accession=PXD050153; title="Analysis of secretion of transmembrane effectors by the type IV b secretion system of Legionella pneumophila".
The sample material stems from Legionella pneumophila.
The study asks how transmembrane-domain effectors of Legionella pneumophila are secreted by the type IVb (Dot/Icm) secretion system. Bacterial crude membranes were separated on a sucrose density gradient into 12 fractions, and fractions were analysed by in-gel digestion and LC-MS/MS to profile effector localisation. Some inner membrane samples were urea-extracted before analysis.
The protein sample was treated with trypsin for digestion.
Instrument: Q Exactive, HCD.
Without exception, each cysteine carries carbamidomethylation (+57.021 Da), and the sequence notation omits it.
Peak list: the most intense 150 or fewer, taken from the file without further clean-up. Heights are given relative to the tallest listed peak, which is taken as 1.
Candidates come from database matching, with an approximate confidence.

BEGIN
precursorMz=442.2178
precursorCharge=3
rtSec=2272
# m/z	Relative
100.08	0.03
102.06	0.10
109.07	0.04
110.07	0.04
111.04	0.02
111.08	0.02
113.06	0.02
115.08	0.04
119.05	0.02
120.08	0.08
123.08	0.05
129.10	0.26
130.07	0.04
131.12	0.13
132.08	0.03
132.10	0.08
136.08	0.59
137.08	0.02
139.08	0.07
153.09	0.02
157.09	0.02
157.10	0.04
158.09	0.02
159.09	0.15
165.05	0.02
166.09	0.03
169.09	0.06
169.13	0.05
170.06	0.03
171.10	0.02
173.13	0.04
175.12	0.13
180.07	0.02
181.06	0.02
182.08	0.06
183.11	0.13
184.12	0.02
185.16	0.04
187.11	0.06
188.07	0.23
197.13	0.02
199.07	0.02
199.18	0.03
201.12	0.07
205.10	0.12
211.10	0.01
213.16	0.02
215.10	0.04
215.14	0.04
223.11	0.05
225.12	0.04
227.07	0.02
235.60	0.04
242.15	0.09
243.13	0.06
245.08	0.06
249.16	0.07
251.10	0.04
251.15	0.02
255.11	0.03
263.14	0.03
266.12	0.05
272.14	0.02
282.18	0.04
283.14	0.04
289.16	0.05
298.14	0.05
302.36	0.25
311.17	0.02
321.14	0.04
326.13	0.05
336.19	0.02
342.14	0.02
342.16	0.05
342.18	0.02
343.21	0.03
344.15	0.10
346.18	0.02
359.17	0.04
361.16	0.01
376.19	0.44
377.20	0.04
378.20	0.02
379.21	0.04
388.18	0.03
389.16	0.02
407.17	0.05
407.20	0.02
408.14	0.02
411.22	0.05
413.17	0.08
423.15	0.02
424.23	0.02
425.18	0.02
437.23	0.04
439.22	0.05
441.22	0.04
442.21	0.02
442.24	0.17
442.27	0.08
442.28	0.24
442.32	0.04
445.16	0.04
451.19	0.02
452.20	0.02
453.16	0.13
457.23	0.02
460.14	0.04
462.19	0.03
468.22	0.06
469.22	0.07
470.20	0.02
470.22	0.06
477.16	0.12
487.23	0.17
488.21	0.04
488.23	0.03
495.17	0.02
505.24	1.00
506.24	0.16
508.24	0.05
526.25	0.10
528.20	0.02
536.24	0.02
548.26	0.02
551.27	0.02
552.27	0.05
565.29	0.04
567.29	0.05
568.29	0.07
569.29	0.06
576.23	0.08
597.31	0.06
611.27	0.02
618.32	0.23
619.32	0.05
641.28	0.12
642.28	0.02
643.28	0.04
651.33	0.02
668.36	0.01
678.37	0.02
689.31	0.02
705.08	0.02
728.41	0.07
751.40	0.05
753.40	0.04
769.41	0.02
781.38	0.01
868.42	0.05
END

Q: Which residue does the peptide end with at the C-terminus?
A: Arginine [R].

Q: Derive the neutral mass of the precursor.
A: 1323.632 Da, the result of (m/z minus 1.00728) times 3.

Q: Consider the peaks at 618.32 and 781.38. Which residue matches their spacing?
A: That is a gap of 163.06, so it matches tyrosine (Y) (residue mass 163.06).

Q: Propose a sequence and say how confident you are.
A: EDVLSYIESNR (confident)

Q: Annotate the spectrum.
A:
  102.06 a1
  136.08 Imm-Y
  137.08 Imm-Y isotope
  158.09 y1-NH3
  175.12 y1
  227.07 b2-H2O
  245.08 b2
  272.14 y2-NH3
  289.16 y2
  326.13 b3-H2O
  344.15 b3
  359.17 y3-NH3
  376.19 y3
  377.20 y3 isotope
  378.20 y3 2nd isotope
  439.22 b4-H2O
  457.23 b4
  487.23 y4-H2O
  488.21 y4-NH3
  488.23 y4-H2O isotope
  505.24 y4
  506.24 y4 isotope
  526.25 b5-H2O
  618.32 y5
  619.32 y5 isotope
  689.31 b6-H2O
  781.38 y6
  868.42 y7

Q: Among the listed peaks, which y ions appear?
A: y1, y2, y3, y4, y5, y6 and y7.

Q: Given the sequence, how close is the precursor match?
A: Since the calculated m/z is 442.2175, the error works out to +0.7 ppm.